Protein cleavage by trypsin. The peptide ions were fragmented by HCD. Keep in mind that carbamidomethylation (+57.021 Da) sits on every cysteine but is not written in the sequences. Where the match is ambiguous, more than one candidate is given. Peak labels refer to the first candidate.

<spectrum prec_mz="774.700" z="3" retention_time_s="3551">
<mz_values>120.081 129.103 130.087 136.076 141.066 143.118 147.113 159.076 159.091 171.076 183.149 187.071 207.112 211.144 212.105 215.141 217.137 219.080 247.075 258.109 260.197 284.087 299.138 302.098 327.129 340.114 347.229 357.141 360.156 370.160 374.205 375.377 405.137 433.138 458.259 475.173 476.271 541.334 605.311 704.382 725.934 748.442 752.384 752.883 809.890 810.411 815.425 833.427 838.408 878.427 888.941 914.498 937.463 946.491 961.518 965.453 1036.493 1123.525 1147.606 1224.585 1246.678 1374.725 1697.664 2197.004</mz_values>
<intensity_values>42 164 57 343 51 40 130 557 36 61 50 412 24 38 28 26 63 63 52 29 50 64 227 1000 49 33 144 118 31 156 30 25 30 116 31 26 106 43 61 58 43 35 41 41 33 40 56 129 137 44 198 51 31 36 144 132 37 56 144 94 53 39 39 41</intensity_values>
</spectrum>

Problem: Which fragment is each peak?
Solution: b3+ = 302.098, a2+ = 159.076, b2+ = 187.071, y15++ = 888.941, y1-H2O+ = 129.103, y9+ = 1147.606, y3+ = 347.229, y8+ = 961.518, y14++ = 838.408, y1+ = 147.113, y7+ = 833.427, b4+ = 433.138, y4+ = 476.271, b3-H2O+ = 284.087, int DM-CO = 219.080, y5+ = 605.311, y6+ = 704.382, y1-NH3+ = 130.087, y7-H2O+ = 815.425, y10+ = 1246.678, int DM = 247.075, y2+ = 260.197, y12++ isotope = 752.883, y12++ = 752.384, y11+ = 1374.725, imm W = 159.091, y13++ = 809.890, y4-H2O+ = 458.259, int DML = 360.156, int EQ = 258.109, int LT = 215.141

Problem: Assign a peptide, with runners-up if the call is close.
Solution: DADMLTGDEQVWKEVQ[+0.9840]ESLK
Reliability: 99%